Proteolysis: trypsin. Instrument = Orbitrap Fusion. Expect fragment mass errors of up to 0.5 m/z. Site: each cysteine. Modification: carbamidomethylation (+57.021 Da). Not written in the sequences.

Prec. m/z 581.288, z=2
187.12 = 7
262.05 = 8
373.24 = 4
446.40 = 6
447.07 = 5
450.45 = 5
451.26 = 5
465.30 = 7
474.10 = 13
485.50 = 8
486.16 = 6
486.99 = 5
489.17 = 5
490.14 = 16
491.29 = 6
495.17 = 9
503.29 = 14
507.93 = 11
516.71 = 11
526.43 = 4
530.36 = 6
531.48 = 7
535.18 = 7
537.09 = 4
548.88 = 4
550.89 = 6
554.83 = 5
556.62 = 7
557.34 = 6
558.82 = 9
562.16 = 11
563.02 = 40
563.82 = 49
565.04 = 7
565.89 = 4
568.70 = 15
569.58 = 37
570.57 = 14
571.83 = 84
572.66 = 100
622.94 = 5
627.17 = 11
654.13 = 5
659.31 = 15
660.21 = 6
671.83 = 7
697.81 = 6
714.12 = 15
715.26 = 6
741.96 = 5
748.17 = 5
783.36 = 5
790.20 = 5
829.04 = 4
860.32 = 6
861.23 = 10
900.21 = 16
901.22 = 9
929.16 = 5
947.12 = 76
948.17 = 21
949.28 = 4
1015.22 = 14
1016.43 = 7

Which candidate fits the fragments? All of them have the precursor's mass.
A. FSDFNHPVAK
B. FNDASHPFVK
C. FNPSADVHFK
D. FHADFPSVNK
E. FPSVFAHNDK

(B)
Counting the matched b and y ions gives 4 for A, 10 for B, 7 for C, 6 for D and 5 for E.

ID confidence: 95%
Labelled peaks:
b2: 262.05
y4: 490.14
y4 isotope: 491.29
y9 2+ or b9 2+: 507.93
precursor-H2O 2+: 571.83
y5: 627.17
b6-H2O: 654.13
y6: 714.12
y6 isotope: 715.26
y8: 900.21
y8 isotope: 901.22
b9: 1015.22